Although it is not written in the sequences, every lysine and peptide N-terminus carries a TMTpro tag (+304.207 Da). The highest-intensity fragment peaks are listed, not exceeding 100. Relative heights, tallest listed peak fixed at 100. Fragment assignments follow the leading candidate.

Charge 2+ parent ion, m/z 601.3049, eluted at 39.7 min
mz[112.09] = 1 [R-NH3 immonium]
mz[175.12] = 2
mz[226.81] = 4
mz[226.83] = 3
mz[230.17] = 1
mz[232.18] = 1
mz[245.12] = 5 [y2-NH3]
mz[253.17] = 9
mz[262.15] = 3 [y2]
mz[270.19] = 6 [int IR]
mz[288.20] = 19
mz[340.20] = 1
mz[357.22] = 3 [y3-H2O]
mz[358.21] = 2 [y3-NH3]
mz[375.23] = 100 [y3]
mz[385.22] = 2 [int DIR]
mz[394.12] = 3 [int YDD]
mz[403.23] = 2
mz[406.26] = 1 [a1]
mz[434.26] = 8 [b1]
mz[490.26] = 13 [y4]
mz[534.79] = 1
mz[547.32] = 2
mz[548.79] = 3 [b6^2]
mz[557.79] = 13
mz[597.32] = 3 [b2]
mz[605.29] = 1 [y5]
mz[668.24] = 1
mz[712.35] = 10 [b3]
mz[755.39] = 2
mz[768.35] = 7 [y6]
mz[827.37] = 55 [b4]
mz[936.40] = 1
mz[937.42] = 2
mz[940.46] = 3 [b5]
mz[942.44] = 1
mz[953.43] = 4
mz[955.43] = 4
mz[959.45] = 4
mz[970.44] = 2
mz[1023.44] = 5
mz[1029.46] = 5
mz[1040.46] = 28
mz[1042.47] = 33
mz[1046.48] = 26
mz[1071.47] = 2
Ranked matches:
1) EYDDIRS [99%]
PTMs: only the fixed ones
Theoretical neutral mass: 1200.5947 Da
Mass error: +0.4 ppm
Intensity explained: 56%
Cleavages seen: 6 of 6
Precursor neutral mass: 1200.595 Da

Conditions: The digestion used trypsin. Instrument for these spectra: Orbitrap Fusion Lumos.